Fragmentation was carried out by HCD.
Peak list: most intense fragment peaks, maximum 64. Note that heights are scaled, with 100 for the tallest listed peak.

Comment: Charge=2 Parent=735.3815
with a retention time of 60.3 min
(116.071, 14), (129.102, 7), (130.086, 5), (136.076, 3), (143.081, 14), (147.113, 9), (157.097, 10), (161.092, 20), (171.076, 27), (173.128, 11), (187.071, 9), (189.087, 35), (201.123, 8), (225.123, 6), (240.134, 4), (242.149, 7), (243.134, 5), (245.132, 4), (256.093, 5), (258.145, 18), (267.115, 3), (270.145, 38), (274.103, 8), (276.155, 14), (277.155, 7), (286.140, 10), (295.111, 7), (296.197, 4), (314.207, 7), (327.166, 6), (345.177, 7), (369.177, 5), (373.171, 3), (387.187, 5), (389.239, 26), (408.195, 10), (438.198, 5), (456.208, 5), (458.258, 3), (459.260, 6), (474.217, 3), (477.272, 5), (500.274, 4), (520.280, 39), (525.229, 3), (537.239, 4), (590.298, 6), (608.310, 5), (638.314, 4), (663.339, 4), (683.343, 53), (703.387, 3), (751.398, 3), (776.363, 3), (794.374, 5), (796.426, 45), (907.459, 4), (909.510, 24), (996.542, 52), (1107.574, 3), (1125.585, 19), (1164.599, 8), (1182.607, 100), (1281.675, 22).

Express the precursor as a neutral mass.
Mass (neutral) 1468.748 Da, computed as (m/z − 1.00728) × 2.

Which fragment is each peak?
y_1 +K (147.11); y_2 +E (276.16); y_3 +L (389.24); y_4 +M (520.28); y_5 +Y (683.34); y_6 +L (796.43); y_7 +L (909.51); y_8 +S (996.54); y_9 +E (1125.59); y_10 +G (1182.61); y_11 +V (1281.68); b_2 +ST (189.09); b_4 +VG (345.18); b_5 +E (474.22); y_1-H2O (129.10); y_1-NH3 (130.09); y_2-H2O (258.15); y_9-H2O (1107.57); y_10-H2O (1164.60); b_2-H2O (171.08); b_3-H2O (270.15); b_4-H2O (327.17); b_5-H2O (456.21); a_2 (161.09); internal VG (157.10); internal TV-CO (173.13); internal GE (187.07); internal TV (201.12); internal LE-H2O (225.12); internal LE (243.13); internal ML (245.13); internal GES-H2O (256.09); internal YM-CO (267.12); internal GES (274.10); internal LY (277.16); internal VGE (286.14); internal YM (295.11); internal SLL-H2O (296.20); internal SLL (314.21); internal VGES (373.17); internal TVGE (387.19); internal LYM (408.20); internal SLLY (477.27); internal YMLE (537.24); imm. Y (136.08)

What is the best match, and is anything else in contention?
STVGESLLYMLEK (0.99)

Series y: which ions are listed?
y1, y2, y3, y4, y5, y6, y7, y8, y9, y10 and y11.

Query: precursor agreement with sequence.
The calculated m/z is 735.3814, so the error is +0.1 ppm.